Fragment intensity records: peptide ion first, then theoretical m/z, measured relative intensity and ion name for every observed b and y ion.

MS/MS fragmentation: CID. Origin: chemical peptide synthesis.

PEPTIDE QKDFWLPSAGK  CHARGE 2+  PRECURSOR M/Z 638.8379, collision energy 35
204.13/2% <y2+>
230.13/1% <y5++>
257.16/2% <b2+>
275.17/2% <y3+>
353.17/2% <b5++>
362.20/3% <y4+>
372.19/5% <b3+>
458.24/1% <b7++>
459.26/100% <y5+>
501.76/4% <b8++>
519.26/5% <b4+>
537.27/1% <b9++>
565.79/4% <b10++>
572.34/49% <y6+>
574.81/9% <y10++>
705.34/5% <b5+>
758.42/32% <y7+>
818.42/16% <b6+>
905.49/23% <y8+>
915.47/1% <b7+>
1002.50/3% <b8+>
1020.51/37% <y9+>
1073.54/2% <b9+>
1130.56/5% <b10+>
1148.61/9% <y10+>

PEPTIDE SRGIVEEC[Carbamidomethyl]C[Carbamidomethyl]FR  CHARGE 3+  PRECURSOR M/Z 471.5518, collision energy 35
175.12/14% <y1+>
241.61/6% <y3++>
244.14/5% <b2+>
257.16/9% <b5++>
301.16/7% <b3+>
321.63/73% <y4++>
321.68/73% <b6++>
322.19/73% <y2+>
386.15/100% <y5++>
386.20/100% <b7++>
414.25/32% <b4+>
450.67/28% <y6++>
466.22/2% <b8++>
482.22/51% <y3+>
500.20/14% <y7++>
513.31/44% <b5+>
546.23/19% <b9++>
556.75/2% <y8++>
585.26/5% <y9++>
619.77/15% <b10++>
642.25/93% <y4+>
642.36/93% <b6+>
663.31/2% <y10++>
771.29/37% <y5+>
771.40/37% <b7+>
900.33/5% <y6+>
931.43/1% <b8+>

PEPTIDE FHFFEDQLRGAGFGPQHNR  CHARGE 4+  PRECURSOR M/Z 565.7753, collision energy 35
175.12/1% <y1+>
185.43/1% <y4+++>
213.61/3% <y3++>
217.78/1% <y5+++>
236.79/1% <y6+++>
285.13/74% <b2+>
285.81/15% <y7+++>
289.16/6% <y2+>
290.14/1% <b4++>
326.17/18% <y5++>
328.50/1% <y9+++>
347.51/1% <y10+++>
354.66/15% <b5++>
354.68/15% <y6++>
399.54/1% <y11+++>
407.53/1% <b9+++>
412.17/1% <b6++>
426.22/19% <y3+>
426.54/19% <b10+++>
428.21/6% <y7++>
432.20/22% <b3+>
437.23/2% <y12+++>
450.22/1% <b11+++>
456.73/4% <y8++>
469.23/1% <b12+++>
476.20/2% <b7++>
479.92/46% <y13+++>
492.24/2% <y9++>
518.25/22% <b13+++>
518.26/22% <y14+++>
520.75/3% <y10++>
532.75/3% <b8++>
537.26/7% <b14+++>
554.28/14% <y4+>
561.28/1% <y15+++>
579.27/2% <b4+>
598.81/3% <y11++>
610.80/100% <b9++>
612.29/2% <b16+++>
651.33/11% <y5+>
655.35/5% <y12++>
659.32/3% <y17+++>
695.99/2% <b18+++>
703.34/16% <b12++>
705.01/5% <y18+++>
708.31/11% <b5+>
708.35/11% <y6+>
719.38/12% <y13++>
776.87/28% <b13++>
776.89/28% <y14++>
805.38/31% <b14++>
823.34/7% <b6+>
841.41/49% <y15++>
855.42/1% <y7+>
912.44/2% <y8+>
914.95/6% <y16++>
917.94/4% <b16++>
951.40/1% <b7+>
983.48/1% <y9+>
986.47/1% <b17++>
1040.50/1% <y10+>
1043.49/1% <b18++>
1064.48/1% <b8+>
1220.58/1% <b9+>
1348.64/1% <b11+>
1405.66/1% <b12+>
1552.73/1% <b13+>
1552.77/1% <y14+>
1609.75/1% <b14+>

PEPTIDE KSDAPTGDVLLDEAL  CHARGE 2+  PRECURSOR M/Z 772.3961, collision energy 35
329.16/1% <b7++>
331.16/1% <b3+>
332.18/1% <y3+>
386.68/1% <b8++>
402.20/11% <b4+>
436.21/1% <b9++>
447.21/7% <y4+>
492.75/1% <b10++>
499.25/1% <b5+>
549.30/3% <b11++>
560.29/7% <y5+>
600.30/4% <b6+>
606.81/5% <b12++>
657.32/7% <b7+>
671.33/34% <b13++>
673.38/11% <y6+>
706.85/100% <b14++>
871.42/14% <b9+>
887.47/1% <y8+>
944.49/2% <y9+>
984.50/19% <b10+>
1045.54/1% <y10+>
1097.58/29% <b11+>
1142.59/15% <y11+>
1212.61/10% <b12+>
1213.63/7% <y12+>
1328.66/1% <y13+>
1341.65/9% <b13+>
1412.69/1% <b14+>
1415.69/1% <y14+>

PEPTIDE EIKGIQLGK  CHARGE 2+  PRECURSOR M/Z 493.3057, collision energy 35
147.11/1% <y1+>
204.13/12% <y2+>
243.13/7% <b2+>
271.17/1% <b5++>
317.22/14% <y3+>
335.20/1% <b6++>
371.23/3% <b3+>
372.24/43% <y7++>
420.25/1% <b8++>
428.78/100% <y8++>
445.28/23% <y4+>
541.33/7% <b5+>
558.36/7% <y5+>
615.38/74% <y6+>
669.39/4% <b6+>
743.48/38% <y7+>
782.48/4% <b7+>
839.50/7% <b8+>

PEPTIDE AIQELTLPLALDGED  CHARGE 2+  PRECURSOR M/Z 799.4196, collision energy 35
263.09/1% <y2+>
313.19/1% <b3+>
320.11/1% <y3+>
435.14/3% <y4+>
442.23/3% <b4+>
548.22/4% <y5+>
555.31/10% <b5+>
619.26/6% <y6+>
656.36/22% <b6+>
732.34/7% <y7+>
769.45/44% <b7+>
829.39/100% <y8+>
866.50/1% <b8+>
942.48/34% <y9+>
979.58/5% <b9+>
1043.53/16% <y10+>
1050.62/4% <b10+>
1156.61/4% <y11+>
1163.70/6% <b11+>
1278.73/1% <b12+>
1285.65/1% <y12+>
1335.75/1% <b13+>
1413.71/1% <y13+>
1464.79/1% <b14+>